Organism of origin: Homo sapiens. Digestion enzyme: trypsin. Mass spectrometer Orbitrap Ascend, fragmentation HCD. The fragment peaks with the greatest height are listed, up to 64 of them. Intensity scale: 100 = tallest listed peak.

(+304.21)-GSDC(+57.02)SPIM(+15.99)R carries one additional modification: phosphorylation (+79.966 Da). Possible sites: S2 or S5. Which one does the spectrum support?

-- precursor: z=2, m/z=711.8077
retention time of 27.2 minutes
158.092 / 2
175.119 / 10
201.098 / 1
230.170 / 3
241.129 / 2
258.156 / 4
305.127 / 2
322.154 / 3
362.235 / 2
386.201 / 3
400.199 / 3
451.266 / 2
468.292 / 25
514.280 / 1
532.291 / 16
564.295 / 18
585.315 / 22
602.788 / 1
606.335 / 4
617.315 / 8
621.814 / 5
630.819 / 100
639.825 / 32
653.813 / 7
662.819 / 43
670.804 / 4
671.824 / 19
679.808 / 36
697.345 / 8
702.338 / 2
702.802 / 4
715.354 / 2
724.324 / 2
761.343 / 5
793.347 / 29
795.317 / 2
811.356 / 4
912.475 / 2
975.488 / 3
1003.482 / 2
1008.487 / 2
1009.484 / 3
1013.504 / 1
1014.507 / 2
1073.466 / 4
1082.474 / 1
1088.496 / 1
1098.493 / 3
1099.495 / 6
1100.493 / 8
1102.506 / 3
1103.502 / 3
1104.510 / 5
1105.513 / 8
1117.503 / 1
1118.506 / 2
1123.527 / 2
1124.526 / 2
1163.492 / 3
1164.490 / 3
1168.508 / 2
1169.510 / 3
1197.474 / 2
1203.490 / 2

S5 is the modified position, so the peptide reads (+304.21)-GSDC(+57.02)S(+79.97)PIM(+15.99)R. b3 at 564.295 and b4 at 724.324 can be explained by S5 but not by S2.

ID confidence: 99%
Assigned peaks: 175.119 = y1; 322.154 = y2; 532.291 = y4; 362.235 = b1; 564.295 = b3; 724.324 = b4; 158.092 = y1-NH3; 258.156 = y2-CH4SO; 305.127 = y2-NH3; 468.292 = y4-CH4SO; 514.280 = y4-H2O; 761.343 = y6-H3PO4; 795.317 = y6-CH4SO; 793.347 = b5-H3PO4; 1003.482 = b7-H3PO4; 662.819 = p-H3PO4++; 679.808 = p-CH4SO++; 702.802 = p-H2O++